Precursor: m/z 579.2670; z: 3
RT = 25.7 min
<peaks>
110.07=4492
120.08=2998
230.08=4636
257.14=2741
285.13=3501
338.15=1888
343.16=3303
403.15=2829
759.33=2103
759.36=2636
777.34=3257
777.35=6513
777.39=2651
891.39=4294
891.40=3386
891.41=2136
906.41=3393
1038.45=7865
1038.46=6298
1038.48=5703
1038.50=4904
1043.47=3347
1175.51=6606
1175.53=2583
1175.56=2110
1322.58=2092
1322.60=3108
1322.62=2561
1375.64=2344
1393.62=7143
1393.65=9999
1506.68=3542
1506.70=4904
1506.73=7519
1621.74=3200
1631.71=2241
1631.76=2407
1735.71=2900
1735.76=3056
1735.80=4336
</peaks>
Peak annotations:
110.07	imm. H
120.08	imm. F
230.08	b2
343.16	b3
777.35	y7
891.40	y8
1038.46	y9
1038.48	b9-H2O
1175.53	y10
1322.60	y11
1375.64	y12-H2O
1393.62	y12
1506.70	y13
1621.74	y14
1735.80	parent
Sequences that fit:
#1 NDIAFHFNPRFEDGG [almost certain, 99%]
Modifications: none | Mass error: +2.4 ppm | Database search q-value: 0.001 | Observed mass: 1734.779 Da | Residues whose order the peaks leave open: P9-G15

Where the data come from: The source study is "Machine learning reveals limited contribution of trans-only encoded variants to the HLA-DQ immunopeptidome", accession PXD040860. The origin of the sample is Homo sapiens. Conditions of this sample: run type: fraction series; strain: IHW09100; material: HLA-homozygous B lymphoblastoid cells; medium: RPMI with 15% fetal bovine serum and sodium pyruvate; extract: HLA-DQ-bound peptides (SPVL3 antibody affinity eluate); fraction: RP-HPLC fraction 22. Protease treatment was omitted before the peptides were measured. The instrument was TripleTOF 5600.